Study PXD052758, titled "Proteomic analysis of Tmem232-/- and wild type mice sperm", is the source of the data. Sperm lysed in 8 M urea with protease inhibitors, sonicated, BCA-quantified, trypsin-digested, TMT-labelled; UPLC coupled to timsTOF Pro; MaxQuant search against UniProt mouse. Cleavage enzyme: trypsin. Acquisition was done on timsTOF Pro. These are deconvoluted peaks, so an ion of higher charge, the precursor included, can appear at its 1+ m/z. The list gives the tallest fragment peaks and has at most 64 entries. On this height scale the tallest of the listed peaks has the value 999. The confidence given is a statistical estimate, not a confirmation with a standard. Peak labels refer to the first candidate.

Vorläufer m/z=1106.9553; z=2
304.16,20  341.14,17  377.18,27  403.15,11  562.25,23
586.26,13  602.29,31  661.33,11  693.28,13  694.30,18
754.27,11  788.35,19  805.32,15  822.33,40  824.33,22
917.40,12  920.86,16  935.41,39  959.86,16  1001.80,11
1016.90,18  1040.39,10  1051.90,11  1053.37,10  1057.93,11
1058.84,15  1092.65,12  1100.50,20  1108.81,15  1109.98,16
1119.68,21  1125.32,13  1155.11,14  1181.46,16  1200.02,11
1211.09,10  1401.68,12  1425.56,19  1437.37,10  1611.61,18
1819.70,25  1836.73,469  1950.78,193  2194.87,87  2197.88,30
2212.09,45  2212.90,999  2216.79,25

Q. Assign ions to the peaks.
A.
- 304.16: y2
- 377.18: b3
- 562.25: y4
- 602.29: b5
- 693.28: y5
- 788.35: b7
- 822.33: y6
- 917.40: b8
- 935.41: y7
- 1425.56: y11
- 1611.61: y13
- 1819.70: y15-17
- 1836.73: y15
- 1950.78: y16
- 2212.90: prec

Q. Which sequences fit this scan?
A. VYNPQN[Deamidated]AEDDMIEMEEER (0.95)

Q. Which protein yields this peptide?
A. Nucleobindin-2 (Nucb2, P81117), residues 277 to 294.

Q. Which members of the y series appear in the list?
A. y2, y4, y5, y6, y7, y11, y13, y15 and y16.

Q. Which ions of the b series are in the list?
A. b3, b5, b7 and b8.

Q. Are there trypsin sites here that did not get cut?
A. None present.